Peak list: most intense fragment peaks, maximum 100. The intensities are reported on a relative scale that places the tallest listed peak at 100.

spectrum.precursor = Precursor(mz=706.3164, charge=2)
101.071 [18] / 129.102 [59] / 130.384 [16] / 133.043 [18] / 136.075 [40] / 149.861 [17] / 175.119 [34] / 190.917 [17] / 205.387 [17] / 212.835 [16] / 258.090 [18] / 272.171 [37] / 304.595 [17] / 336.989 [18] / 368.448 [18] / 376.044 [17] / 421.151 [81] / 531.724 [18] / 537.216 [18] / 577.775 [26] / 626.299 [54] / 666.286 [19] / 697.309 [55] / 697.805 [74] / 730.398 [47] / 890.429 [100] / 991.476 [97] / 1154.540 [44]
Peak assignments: y_7 = 890.429; y_8 = 991.476; b_3 = 421.151; precursor-NH3^2+ = 697.805; precursor-H2O^2+ = 697.309; y_10^2+ = 626.299; y_6 = 730.398; y_9 = 1154.540; imm Y = 136.075; y_2 = 272.171; y_1 = 175.119; y_9^2+ = 577.775; a_1 = 133.043; b_2 = 258.090
What it could be:
1) C(+57.02)PYTC(+57.02)GLC(+57.02)KPR (confidence 99%)
Mods: carbamidomethylation on C1, carbamidomethylation on C5 and carbamidomethylation on C8 | Calculated mass: 1410.6206 Da | Mass error: -1.7 ppm | Matched intensity: 72% | Backbone bonds with an ion: 7 of 10 | Source protein: Uncharacterized protein LOC116287298 isoform X1 (LOC116287298, A0A6P8H078) | Location: 121-131

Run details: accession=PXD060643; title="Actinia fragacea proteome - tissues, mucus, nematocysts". Sample species: Actinia fragacea. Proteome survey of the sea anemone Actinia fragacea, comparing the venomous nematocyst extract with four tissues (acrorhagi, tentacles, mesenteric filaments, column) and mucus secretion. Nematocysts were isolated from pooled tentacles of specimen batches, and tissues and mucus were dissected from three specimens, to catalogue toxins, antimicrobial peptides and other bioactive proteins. The sample: extract: SDT buffer protein extract, trypsin digest. Proteins were cut into peptides with trypsin. Instrument of acquisition: Q Exactive HF.